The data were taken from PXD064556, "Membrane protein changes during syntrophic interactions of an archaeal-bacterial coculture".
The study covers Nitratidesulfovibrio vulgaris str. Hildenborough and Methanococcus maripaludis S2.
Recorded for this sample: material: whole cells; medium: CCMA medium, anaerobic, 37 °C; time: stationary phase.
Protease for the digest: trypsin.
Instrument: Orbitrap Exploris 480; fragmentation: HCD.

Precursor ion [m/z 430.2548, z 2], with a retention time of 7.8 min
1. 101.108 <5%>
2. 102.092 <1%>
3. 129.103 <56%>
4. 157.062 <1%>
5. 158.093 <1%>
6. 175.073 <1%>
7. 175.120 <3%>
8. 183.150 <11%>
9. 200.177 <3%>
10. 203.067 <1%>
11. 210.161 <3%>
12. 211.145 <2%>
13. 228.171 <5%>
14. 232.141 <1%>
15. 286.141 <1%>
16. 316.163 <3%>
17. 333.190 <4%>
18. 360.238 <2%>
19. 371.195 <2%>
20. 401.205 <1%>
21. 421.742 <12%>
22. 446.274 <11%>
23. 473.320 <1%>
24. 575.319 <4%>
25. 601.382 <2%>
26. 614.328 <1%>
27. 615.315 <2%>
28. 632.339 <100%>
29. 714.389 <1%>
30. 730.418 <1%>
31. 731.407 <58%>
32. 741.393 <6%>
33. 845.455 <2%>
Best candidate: KVGEITGR (99%)
Modified residues: none | Theoretical neutral mass: 858.4923 Da | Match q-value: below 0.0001 | From protein: Pyruvate:ferredoxin oxidoreductase (poR, Q726T1) | Protein positions: 249-256 | Taxon: Nitratidesulfovibrio vulgaris | Residues whose order the peaks leave open: none
Annotated peaks: y1 +R at 175.12 | y2 +G at 232.14 | y3 +T at 333.19 | y4 +I at 446.27 | y5 +E at 575.32 | y6 +G at 632.34 | y7 +V at 731.41 | b2 +KV at 228.17 | y1-NH3 at 158.09 | y3-NH3 at 316.16 | y6-H2O at 614.33 | y6-NH3 at 615.32 | b2-H2O at 210.16 | b2-NH3 at 211.15 | a1 at 101.11 | a2 at 200.18 | p-NH3++ at 421.74 | int. VGE at 286.14 | int. GEIT at 401.21
Looks chimeric with: SDDQDEGAIGKR [z=3] - b2 at 203.07 | y3 at 360.24 | y4 at 473.32 | y6 at 601.38 | y8 at 845.46